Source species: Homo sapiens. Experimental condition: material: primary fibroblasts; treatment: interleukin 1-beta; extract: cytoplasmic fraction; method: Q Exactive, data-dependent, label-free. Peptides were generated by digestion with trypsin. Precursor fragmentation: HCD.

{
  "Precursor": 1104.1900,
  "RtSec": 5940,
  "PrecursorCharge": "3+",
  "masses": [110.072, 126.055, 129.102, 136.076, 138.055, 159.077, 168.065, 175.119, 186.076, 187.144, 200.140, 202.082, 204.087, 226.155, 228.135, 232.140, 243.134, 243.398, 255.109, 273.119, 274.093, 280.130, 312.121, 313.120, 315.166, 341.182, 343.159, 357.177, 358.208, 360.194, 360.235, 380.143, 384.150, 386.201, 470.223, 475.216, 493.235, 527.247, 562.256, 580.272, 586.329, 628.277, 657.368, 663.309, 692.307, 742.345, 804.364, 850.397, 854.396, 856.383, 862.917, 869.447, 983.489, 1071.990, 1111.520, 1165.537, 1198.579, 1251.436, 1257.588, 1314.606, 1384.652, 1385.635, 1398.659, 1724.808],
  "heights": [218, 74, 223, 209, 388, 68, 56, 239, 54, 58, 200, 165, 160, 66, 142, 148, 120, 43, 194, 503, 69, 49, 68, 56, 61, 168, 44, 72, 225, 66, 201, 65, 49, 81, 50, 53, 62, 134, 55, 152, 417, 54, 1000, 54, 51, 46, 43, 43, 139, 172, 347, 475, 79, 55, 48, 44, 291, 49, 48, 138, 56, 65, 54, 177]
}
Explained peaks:
  175.119 y1 +R
  360.235 y3 +GK
  586.329 y5 +PE
  657.368 y6 +A
  869.447 y8 +PD
  983.489 y9 +N
  1198.579 y11 +SQ
  1384.652 y13 +AD
  1724.808 y16 +PKD
  862.917 y16++
  159.077 b2 +AS
  273.119 b3 +N
  386.201 b4 +L
  854.396 y16-NH3++
  255.109 b3-H2O
  358.208 a4
  200.140 NL-CO internal
  202.082 SN internal
  226.155 PK internal
  228.135 NL internal
  243.134 LE internal
  315.166 SNL internal
  341.182 PKD internal
  357.177 NLE internal
  380.143 TYD internal
  527.247 PKDAD internal
  136.076 immonium Y
Top hit: ASNLENSTYDLYTIPKDADSQNPDAPEGKR as its M+1 isotope
Confidence: high, 85%
Other possibilities: ASNLEN(+0.98)STYDLYTIPKDADSQNPDAPEGKR (very low, 5%)
The 1 Da shift has two readings: isotope or deamidation.
Elemental formula: C140H217N39O54
Share of listed intensity explained: 65%
Bonds covered: 12 of 29
Protein: Coatomer subunit alpha (COPA, P53621)
Taxon: Homo sapiens
Observed mass: 3309.548 Da (M+1 peak)